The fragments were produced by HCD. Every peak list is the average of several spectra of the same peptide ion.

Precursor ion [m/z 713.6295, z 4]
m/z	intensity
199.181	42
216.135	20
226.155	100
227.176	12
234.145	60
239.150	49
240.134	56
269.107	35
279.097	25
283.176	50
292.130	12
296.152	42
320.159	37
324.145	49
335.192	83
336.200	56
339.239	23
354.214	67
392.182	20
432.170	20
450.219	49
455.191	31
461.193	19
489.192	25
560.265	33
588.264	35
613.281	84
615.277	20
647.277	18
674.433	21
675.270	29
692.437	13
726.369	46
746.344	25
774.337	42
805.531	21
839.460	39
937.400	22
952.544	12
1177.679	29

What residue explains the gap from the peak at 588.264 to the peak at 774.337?
Gap of 186.073 observed, consistent with residue mass 186.079 for tryptophan (W).

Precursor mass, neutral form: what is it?
Multiplying (m/z − 1.00728) by 4 gives a neutral mass of 2850.489 Da.

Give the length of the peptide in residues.
Residues: 24.

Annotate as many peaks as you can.
234.15 = y2+ +SK | 335.19 = y3+ +T | 450.22 = y4+ +D | 613.28 = y5+ +Y | 726.37 = y6+ +I | 839.46 = y7+ +L | 952.54 = y8+ +L | 1177.68 = y10+ +PK | 320.16 = b3+ +VGY | 588.26 = b5+ +MH | 774.34 = b6+ +W | 937.40 = b7+ +Y | 216.14 = y2-H2O+ | 560.27 = a5+ | 746.34 = a6+ | 283.18 = internal KPG | 339.24 = internal PKL | 354.21 = internal QKP | 392.18 = internal IYD | 432.17 = internal YMH | 455.19 = internal MHW | 489.19 = internal GYMH

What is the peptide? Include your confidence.
1. VGYMHWYQQKPGKAPKLLIYDTSK - 99%